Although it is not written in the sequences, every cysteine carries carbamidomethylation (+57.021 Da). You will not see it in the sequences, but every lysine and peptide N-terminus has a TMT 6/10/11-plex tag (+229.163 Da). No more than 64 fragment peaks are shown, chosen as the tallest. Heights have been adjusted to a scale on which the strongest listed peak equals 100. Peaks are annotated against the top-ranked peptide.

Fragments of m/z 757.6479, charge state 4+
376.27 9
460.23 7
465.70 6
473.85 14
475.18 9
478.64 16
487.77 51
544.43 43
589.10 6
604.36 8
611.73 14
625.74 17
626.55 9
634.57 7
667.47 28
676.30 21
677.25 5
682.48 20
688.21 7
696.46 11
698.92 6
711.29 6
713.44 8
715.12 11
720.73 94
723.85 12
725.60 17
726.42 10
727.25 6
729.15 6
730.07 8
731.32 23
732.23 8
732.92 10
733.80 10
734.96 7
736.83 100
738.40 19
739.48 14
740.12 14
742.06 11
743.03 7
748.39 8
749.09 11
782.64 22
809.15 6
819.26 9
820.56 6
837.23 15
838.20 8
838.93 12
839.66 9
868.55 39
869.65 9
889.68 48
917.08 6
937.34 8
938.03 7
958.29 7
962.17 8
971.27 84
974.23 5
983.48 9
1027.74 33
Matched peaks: y1 at 376.27; b2 at 460.23; b6++ at 487.77; b7++ at 544.43; y3 at 604.36; b8++ at 625.74; b9++ or y9++ at 676.30; b16+++ at 720.73; y16+++ at 731.32; b10++ at 732.92; y11++ at 782.64; b5 at 837.23; b5 isotope at 838.20; y12++ or b12++ at 838.93; y5 at 868.55; y5 isotope at 869.65; y13++ at 889.68; b13++ at 917.08; y14++ at 971.27; y6 at 983.48; y15++ at 1027.74
Sequence: DDEFTHLYTLIVRPDN[+0.9840]TYEVK [0.95]
PTMs: deamidation on N16
Calculated mass: 3026.5643 Da
Backbone bonds with an ion: 11 of 20
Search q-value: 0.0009
Protein match: Calreticulin (CALR, P27797)
Position in protein: 165-185
Neutral mass: 3026.562 Da
Stretches of unproven order: D1-D2, E3-T5, T9-L10, I11-R13, P14-D15, T17-Y18, E19-V20

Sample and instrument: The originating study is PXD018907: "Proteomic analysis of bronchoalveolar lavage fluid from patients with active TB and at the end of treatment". The sample analysed here came from Homo sapiens. The sample: material: bronchoalveolar lavage fluid supernatant; mixed groups: active TB pretreatment and end of treatment in one TMT set; extract: albumin and IgG depleted, C18 StageTip fractionated peptides; fraction: fraction 6. The peptides result from digestion with trypsin. Instrument used: Orbitrap Fusion Lumos. Fragmentation used: CID. Fragments were measured at unit resolution, so match them within 0.5 m/z.